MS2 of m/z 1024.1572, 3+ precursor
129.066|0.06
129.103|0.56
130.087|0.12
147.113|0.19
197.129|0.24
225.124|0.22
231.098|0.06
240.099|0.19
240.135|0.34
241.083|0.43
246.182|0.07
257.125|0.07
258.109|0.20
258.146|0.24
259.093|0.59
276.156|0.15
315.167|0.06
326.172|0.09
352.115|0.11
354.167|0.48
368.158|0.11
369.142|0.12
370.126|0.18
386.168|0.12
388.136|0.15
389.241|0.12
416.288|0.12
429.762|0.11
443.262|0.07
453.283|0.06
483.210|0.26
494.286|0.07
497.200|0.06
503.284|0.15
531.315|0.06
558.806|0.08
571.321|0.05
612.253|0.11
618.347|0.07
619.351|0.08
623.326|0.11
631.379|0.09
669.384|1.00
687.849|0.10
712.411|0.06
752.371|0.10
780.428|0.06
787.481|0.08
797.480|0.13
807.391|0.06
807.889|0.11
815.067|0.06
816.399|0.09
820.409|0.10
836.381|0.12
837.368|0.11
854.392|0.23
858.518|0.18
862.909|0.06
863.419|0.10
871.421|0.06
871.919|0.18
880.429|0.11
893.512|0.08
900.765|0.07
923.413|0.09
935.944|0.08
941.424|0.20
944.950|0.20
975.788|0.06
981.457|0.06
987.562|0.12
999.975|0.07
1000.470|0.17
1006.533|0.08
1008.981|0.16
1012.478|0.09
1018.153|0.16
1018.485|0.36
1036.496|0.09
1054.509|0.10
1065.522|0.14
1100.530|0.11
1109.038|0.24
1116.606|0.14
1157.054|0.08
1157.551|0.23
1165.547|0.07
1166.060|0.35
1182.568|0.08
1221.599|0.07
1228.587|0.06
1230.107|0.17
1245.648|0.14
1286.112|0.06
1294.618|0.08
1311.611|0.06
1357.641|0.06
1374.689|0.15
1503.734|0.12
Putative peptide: [-17.0265]-QLEEEKNSLQEQQEEEEEARKNLEK
Conf.: 99%
Elemental formula: C126H204N36O53; Monoisotopic mass: 3069.4374 Da; Precursor error: +4.0 ppm; From protein: Myosin-10 (MYH10, P35580); Measured neutral mass: 3069.450 Da; Order not shown by the fragments: Q1-L2
Peak identities:
129.103 → y1-H2O
130.087 → y1-NH3
147.113 → y1
197.129 → a2
225.124 → b2
231.098 → int EE-CO
240.099 → int QE-H2O
241.083 → int EE-H2O
257.125 → int QQ
258.109 → int QE
258.146 → y2-H2O
259.093 → int EE
276.156 → y2
315.167 → int NSL
326.172 → a3
354.167 → b3
368.158 → int QEQ-H2O
370.126 → int EEE-H2O
386.168 → int QEQ
388.136 → int EEE
389.241 → y3
429.762 → y7 2+
443.262 → int KNSL
483.210 → b4
494.286 → y8 2+
503.284 → y4
558.806 → y9 2+
612.253 → b5
623.326 → y10 2+
631.379 → y5
687.849 → y11 2+
752.371 → y12 2+
787.481 → y6
807.391 → y13-H2O 2+
807.889 → y13-NH3 2+
816.399 → y13 2+
836.381 → b7-H2O
837.368 → b7-NH3
854.392 → b7
858.518 → y7
871.421 → y14-H2O 2+
871.919 → y14-NH3 2+
880.429 → y14 2+
923.413 → b8-H2O
935.944 → y15-H2O 2+
941.424 → b8
944.950 → y15 2+
987.562 → y8
999.975 → y16-H2O 2+
1000.470 → y16-NH3 2+
1008.981 → y16 2+
1018.153 → p-H2O 3+
1018.485 → p-NH3 3+
1036.496 → b9-H2O
1054.509 → b9
1065.522 → y17 2+
1100.530 → y18-NH3 2+
1109.038 → y18 2+
1116.606 → y9
1157.054 → y19-H2O 2+
1157.551 → y19-NH3 2+
1165.547 → b10-NH3
1166.060 → y19 2+
1182.568 → b10
1221.599 → y20-NH3 2+
1230.107 → y20 2+
1245.648 → y10
1286.112 → y21-NH3 2+
1294.618 → y21 2+
1311.611 → b11
1374.689 → y11
1503.734 → y12

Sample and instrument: The sample derives from Homo sapiens. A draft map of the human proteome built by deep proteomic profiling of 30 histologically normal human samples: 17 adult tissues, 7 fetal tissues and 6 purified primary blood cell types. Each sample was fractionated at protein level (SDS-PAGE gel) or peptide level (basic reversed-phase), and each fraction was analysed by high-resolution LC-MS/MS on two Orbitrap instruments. Sample conditions: clinical group: histologically normal; time: fetal; material: liver; extract: basic reversed-phase peptide fractionation; method: basic reversed-phase fractionation, LTQ Orbitrap Elite; fraction: 19. The digestion used trypsin. The experiment used HCD for fragmentation.